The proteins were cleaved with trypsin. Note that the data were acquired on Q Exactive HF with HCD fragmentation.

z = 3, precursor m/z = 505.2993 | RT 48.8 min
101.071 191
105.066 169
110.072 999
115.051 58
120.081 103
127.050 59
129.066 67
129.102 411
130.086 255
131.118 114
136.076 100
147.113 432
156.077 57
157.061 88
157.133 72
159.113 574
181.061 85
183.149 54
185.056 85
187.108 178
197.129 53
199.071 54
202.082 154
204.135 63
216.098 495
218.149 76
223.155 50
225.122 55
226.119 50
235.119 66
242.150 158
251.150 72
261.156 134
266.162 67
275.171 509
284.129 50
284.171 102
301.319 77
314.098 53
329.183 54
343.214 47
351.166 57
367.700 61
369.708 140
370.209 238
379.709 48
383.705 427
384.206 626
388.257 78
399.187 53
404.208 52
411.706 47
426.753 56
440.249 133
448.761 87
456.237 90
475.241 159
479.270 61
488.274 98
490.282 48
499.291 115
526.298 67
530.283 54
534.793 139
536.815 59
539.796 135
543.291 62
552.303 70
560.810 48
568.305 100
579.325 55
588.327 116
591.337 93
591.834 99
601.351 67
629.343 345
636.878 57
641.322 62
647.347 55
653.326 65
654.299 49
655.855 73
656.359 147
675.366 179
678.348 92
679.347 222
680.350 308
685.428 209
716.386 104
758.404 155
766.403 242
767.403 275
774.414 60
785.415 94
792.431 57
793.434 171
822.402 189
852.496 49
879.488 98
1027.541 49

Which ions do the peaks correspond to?
110.072 (imm H) | 147.113 (y1) | 129.102 (y1-H2O) | 130.086 (y1-NH3) | 685.428 (y6) | 101.071 (imm Q) | 242.150 (b2) | 261.156 (y2) | 499.291 (precursor-H2O^3+) | 716.386 (b6) | 536.815 (y9^2+) | 636.878 (y11^2+) | 579.325 (b5) | 225.122 (b2-NH3) | 343.214 (y6^2+)

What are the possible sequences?
LQTVHHIPLTINK (prob. 0.99)

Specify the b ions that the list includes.
b2, b5 and b6.